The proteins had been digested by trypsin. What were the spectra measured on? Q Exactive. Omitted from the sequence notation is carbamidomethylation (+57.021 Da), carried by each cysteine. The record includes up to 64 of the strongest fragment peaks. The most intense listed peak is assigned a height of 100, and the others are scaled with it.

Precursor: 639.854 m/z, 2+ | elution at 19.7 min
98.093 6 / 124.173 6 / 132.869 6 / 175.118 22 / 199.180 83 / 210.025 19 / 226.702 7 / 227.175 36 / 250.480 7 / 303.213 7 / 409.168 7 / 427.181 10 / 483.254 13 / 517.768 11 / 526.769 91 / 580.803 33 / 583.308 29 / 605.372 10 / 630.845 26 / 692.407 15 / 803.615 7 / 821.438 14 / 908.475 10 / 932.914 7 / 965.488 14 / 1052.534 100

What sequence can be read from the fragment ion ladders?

Since the precursor at m/z 639.854 has charge 2+, its neutral mass is 1277.693 Da.

We read the y series from the C-terminus, starting from water plus a proton (19.018):
y1 175.118: +156.100 = R
y2 303.213: +128.095 = K
y 605.372: +302.159 = an unread stretch
y 692.407: +87.035 = S
y 821.438: +129.031 = E
y 908.475: +87.037 = S
y 965.488: +57.013 = G
y 1052.534: +87.046 = S
What is left from the last y ion to MH+: 226.17 = perhaps L/I + L/I

Reading, N- to C-terminus: <226.17>SGSES<302.159>KR (unresolved stretches are given as masses).

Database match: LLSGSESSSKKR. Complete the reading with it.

Gap 226.17 -> LL (226.168)
Gap 302.159 -> SSK (302.159)
Total: 1277.694 Da calculated, 1277.693 Da from the precursor.

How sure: secure, 99%
Peak labels: y10 at 1052.53 | y10^2+ at 526.77 | a2 at 199.18 | b2 at 227.18 | y11^2+ at 583.31 | prec-H2O^2+ at 630.85 | y1 at 175.12 | y6 at 692.41 | y9 at 965.49 | y7 at 821.44 | y9^2+ at 483.25 | y10-H2O^2+ at 517.77 | y8 at 908.48 | y5 at 605.37 | y2 at 303.21